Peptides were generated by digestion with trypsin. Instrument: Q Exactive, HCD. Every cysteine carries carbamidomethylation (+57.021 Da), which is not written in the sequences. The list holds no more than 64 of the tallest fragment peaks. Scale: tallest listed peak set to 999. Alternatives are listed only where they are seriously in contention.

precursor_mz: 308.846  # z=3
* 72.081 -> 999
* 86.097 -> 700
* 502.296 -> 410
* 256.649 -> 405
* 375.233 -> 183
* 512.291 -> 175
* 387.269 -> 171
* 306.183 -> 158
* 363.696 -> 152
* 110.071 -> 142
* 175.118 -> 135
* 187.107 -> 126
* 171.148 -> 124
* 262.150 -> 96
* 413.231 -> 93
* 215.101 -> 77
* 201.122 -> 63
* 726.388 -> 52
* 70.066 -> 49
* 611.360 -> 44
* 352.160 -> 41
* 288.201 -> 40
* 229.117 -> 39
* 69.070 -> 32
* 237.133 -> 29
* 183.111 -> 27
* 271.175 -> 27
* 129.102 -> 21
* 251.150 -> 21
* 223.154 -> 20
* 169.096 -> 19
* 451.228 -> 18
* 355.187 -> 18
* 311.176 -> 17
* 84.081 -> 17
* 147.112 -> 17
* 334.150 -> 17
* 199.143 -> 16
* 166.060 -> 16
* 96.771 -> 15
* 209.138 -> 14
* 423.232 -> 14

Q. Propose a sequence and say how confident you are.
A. VVDVHISR
Confidence: confident, 99%

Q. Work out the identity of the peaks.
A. immonium V 72.081, immonium L/I 86.097, y(4) 2+ 256.649, y(3) 375.233, y(4) 512.291, y(5) 2+ 306.183, y(6) 2+ 363.696, immonium H 110.071, y(1) 175.118, int. VD-CO 187.107, a(2) 171.148, y(2) 262.150, y(7) 2+ 413.231, int. VD 215.101, int. IS 201.122, y(6) 726.388, y(5) 611.360, int. DVH 352.160, int. VH 237.133, int. IS-H2O 183.111, int. HI 251.150, int. HI-CO 223.154, int. VDVH 451.228, y(6)-NH3 2+ 355.187, b(2) 199.143, int. VH-CO 209.138

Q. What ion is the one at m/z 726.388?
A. The ion y(6) accounts for m/z 726.388: the last 6 residues (DVHISR), charge 1+.

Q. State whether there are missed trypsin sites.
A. Missed sites: 0.